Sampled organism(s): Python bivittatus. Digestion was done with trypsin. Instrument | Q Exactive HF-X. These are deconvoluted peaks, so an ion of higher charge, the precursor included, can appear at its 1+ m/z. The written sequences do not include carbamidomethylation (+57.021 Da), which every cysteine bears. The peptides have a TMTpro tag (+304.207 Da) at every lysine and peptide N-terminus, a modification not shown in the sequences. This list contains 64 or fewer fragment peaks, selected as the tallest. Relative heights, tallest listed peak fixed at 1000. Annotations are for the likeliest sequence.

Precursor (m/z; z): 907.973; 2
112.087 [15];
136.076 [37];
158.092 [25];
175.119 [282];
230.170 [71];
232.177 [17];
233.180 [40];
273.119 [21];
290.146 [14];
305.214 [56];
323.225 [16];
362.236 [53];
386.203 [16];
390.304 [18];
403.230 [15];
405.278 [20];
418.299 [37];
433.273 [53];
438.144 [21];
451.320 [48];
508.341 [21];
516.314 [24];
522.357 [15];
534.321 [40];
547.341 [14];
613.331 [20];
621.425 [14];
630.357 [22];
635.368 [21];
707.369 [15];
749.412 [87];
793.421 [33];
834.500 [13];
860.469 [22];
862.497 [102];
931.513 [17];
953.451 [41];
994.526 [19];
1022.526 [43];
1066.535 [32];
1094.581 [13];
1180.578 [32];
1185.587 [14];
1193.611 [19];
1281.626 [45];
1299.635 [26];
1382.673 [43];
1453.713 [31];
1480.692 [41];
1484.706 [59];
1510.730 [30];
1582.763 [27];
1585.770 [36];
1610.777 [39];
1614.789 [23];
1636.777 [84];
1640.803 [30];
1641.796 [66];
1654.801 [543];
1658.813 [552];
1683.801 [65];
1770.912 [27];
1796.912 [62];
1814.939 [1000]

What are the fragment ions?
175.119: y1 +R | 290.146: y2 +D | 403.230: y3 +L | 516.314: y4 +L | 630.357: y5 +N | 793.421: y6 +Y | 953.451: y7 +C | 1066.535: y8 +I | 1180.578: y9 +N | 1281.626: y10 +T | 1382.673: y11 +T | 1453.713: y12 +A | 362.236: b1 +G | 433.273: b2 +A | 534.321: b3 +T | 635.368: b4 +T | 749.412: b5 +N | 862.497: b6 +I | 1022.526: b7 +C | 1185.587: b8 +Y | 1299.635: b9 +N | 158.092: y1-NH3 | 273.119: y2-NH3 | 386.203: y3-NH3 | 613.331: y5-NH3 | 405.278: a2 | 834.500: a6 | 994.526: a7 | 1814.939: parent | 438.144: internal CYN | 112.087: imm R-NH3 | 136.076: imm Y | 305.214: intact tag

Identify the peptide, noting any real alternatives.
1. GATTNICYNLLDR - confident, 99%

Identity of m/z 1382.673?
m/z 1382.673 is assigned as y11, that is, the last 11 residues (TTNICYNLLDR), charge 1+.